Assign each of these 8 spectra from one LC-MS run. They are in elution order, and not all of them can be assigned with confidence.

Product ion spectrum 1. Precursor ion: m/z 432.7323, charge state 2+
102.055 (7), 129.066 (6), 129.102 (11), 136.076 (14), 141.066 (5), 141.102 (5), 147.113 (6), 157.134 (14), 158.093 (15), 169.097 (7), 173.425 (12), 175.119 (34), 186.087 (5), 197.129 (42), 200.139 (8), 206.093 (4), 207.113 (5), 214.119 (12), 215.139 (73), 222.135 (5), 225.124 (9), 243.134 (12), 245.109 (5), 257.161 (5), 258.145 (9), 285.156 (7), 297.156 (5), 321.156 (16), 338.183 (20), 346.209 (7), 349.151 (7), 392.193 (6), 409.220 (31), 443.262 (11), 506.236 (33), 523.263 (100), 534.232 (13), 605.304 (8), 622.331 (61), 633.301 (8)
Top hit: ELVNAYR (confidence 95%)
Annotation:
ion	m/z
y4	523.26
a2	215.14
y5	622.33
y1	175.12
y4-NH3	506.24
y3	409.22
y2	338.18
y2-NH3	321.16
y1-NH3	158.09
Imm-Y	136.08
b2	243.13
int(VN)	214.12
b2-H2O	225.12
y5-NH3	605.30
int(NAY)	349.15
int(VNA)	285.16
a1	102.06
y3-NH3	392.19
int(NA)	186.09

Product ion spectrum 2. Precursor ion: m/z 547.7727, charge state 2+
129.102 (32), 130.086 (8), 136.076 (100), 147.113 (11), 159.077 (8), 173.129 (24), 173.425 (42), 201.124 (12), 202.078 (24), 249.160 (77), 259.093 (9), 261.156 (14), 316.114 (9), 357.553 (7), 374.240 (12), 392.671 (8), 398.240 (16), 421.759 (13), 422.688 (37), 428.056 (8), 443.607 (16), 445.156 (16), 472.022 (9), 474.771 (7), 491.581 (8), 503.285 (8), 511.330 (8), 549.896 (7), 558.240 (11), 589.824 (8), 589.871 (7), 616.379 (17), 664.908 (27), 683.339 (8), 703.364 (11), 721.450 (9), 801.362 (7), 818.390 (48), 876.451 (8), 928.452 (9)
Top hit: YIDAEELNK (confidence 95%)
Annotation:
ion	m/z
Imm-Y	136.08
a2	249.16
y7	818.39
y1-H2O	129.10
int(DAEE)	445.16
y2	261.16
y3	374.24
y6	703.36
y1	147.11
int(EE)	259.09
int(DAE)	316.11
y1-NH3	130.09
y4	503.29
y7-NH3	801.36

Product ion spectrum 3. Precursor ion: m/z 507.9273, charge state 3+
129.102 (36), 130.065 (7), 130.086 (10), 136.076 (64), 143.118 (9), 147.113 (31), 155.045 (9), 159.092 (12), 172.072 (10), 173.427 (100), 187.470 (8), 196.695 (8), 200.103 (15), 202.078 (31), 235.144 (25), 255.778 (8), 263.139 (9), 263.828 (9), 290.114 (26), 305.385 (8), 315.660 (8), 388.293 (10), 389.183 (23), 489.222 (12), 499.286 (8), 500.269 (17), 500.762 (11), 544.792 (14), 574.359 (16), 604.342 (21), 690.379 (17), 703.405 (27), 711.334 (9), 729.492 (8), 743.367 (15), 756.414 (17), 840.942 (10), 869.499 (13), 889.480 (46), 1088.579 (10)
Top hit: GNYVAQWEADKIK (confidence 98%)
Annotation:
ion	m/z
Imm-Y	136.08
y7	889.48
y1-H2O	129.10
y1	147.11
y6	703.41
y8-H2O²⁺	500.27
y5	574.36
y9²⁺	544.79
Imm-W	159.09
y8-NH3²⁺	500.76
y9	1088.58
y1-NH3	130.09
y3	388.29
b2	172.07
b2-NH3	155.05

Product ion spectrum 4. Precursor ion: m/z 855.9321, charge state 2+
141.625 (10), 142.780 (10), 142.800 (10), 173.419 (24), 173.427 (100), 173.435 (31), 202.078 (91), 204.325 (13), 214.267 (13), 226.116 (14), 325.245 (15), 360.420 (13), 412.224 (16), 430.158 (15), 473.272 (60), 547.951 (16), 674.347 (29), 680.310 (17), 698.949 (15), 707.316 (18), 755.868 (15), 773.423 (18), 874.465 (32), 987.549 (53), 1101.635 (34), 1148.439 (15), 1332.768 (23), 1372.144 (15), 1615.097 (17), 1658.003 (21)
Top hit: SDSGTYILTVSNPAGTK (confidence 90%)
Annotation:
ion	m/z
y5	473.27
y10	987.55
y9	874.47
y7	674.35
y8	773.42
b5-H2O	430.16

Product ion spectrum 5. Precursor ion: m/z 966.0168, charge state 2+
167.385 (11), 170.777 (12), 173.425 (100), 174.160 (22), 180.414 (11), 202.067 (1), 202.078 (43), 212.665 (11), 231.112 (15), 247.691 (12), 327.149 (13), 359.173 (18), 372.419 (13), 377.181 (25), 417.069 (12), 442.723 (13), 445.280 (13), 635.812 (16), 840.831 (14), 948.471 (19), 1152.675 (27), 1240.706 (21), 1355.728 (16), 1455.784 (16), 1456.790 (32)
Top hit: FTQVTDSPVQLQAAINAK (confidence 60%)
Annotation:
ion	m/z
y11	1152.68
b3	377.18
b3-H2O	359.17
y14	1455.78
b2-H2O	231.11
y4	445.28

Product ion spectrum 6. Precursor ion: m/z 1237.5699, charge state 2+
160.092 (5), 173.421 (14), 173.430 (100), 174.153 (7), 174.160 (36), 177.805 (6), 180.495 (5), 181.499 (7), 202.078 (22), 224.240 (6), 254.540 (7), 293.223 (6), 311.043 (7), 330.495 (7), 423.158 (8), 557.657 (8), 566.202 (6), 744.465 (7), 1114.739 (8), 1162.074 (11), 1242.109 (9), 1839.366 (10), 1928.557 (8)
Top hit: not identified

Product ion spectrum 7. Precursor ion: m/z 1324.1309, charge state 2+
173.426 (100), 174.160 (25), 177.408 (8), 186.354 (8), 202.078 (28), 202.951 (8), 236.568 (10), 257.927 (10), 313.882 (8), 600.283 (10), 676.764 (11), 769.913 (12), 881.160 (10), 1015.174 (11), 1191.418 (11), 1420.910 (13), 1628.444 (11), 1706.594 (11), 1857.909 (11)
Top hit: no peptide assigned

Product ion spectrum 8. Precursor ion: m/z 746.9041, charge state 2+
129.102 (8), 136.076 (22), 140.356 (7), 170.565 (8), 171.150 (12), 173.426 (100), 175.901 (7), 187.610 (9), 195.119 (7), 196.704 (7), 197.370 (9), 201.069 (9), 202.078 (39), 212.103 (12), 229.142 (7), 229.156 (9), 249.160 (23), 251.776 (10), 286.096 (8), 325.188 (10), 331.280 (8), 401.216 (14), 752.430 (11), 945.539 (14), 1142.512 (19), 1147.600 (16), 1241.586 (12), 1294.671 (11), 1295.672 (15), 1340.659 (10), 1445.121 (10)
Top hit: none found

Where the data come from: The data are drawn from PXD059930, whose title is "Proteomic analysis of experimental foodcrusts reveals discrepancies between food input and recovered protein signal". Protein cleavage by trypsin. MS/MS on Orbitrap Fusion, fragmentation by HCD.